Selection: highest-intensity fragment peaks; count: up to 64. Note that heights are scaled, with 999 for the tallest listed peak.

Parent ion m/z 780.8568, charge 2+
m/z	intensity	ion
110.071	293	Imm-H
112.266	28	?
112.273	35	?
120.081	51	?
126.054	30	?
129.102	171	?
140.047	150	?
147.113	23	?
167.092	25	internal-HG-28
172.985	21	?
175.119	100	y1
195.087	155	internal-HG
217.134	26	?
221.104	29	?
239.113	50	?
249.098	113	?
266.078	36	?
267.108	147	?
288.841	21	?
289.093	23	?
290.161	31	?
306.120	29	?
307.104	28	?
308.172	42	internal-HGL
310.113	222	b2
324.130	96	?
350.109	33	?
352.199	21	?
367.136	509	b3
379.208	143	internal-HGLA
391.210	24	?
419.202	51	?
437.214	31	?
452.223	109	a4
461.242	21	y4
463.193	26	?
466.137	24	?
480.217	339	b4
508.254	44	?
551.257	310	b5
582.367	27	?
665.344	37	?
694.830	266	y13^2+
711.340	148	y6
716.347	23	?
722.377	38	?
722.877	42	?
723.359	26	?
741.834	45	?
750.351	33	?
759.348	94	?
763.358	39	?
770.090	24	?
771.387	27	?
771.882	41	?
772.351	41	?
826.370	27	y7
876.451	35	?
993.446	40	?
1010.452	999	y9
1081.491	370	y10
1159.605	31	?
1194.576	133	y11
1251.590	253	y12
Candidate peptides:
- (+43.01)-EHGLAPSDSYSQAR (90%)
Precursor error: +1.7 ppm; Explained intensity: 69%; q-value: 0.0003; Protein: Glutathione transferase (NEMVEDRAFT_v1g192646, A7SR87); Order not fixed by the main ion series: P6-S7, S9-Y10, S11-A13

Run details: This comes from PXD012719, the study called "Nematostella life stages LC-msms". The sample originates from Nematostella vectensis. Proteins were proteolysed with trypsin. The peptide ions were fragmented by HCD; the mass spectrometer was Q Exactive.